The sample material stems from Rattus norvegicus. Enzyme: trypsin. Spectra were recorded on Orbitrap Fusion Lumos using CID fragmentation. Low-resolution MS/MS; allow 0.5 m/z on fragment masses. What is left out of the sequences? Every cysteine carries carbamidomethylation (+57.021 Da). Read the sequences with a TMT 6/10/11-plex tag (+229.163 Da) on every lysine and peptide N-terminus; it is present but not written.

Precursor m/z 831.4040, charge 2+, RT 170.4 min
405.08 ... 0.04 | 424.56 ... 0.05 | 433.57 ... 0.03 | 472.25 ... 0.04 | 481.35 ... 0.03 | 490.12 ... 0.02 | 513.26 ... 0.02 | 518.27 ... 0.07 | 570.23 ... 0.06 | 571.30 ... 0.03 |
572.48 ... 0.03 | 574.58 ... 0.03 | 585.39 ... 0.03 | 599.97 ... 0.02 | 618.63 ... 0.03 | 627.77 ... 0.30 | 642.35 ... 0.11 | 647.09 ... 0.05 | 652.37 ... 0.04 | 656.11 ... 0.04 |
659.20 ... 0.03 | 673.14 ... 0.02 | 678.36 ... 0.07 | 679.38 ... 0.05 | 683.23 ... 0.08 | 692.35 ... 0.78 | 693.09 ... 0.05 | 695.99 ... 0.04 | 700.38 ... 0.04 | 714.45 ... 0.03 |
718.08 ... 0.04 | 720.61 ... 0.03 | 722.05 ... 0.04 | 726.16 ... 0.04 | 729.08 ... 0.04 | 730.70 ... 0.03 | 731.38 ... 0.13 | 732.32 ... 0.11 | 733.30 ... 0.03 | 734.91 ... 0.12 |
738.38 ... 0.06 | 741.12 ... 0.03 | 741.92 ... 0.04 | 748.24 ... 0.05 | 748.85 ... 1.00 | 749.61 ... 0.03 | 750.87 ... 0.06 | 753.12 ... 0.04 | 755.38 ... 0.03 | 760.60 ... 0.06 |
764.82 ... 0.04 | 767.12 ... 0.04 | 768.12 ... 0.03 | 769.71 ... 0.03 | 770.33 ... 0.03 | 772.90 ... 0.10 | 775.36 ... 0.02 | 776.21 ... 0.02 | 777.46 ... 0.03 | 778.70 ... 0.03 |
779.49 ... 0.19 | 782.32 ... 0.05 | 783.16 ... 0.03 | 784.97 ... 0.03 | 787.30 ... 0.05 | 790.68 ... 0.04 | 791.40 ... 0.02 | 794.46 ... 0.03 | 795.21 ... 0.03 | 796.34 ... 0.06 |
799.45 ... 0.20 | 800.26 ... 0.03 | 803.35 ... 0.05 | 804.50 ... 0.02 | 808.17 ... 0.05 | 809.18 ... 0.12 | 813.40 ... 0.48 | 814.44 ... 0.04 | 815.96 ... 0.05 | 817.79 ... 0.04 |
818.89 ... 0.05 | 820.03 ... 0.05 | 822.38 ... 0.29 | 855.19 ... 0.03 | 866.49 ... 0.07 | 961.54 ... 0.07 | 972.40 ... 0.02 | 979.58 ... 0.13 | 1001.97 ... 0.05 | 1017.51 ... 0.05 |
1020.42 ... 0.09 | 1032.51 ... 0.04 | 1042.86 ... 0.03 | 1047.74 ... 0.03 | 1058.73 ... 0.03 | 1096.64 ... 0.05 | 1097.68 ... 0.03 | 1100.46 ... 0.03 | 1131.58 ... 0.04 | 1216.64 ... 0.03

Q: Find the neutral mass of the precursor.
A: Result 1660.793 Da; calc: (m/z − 1.00728) × 2.

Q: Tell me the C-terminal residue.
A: Phenylalanine, F.

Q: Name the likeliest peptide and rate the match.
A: ESPVHSICDELF
Conf.: 0.99

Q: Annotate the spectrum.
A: b11^2 = 748.85, b10^2 = 692.35, b9^2 = 627.77, prec-H2O^2 = 822.38, b5 = 779.49, b7 = 979.58, b4 = 642.35, y8 = 1020.42, y5 = 683.23, b6 = 866.49, b7-H2O = 961.54, y6 = 796.34, y10 = 1216.64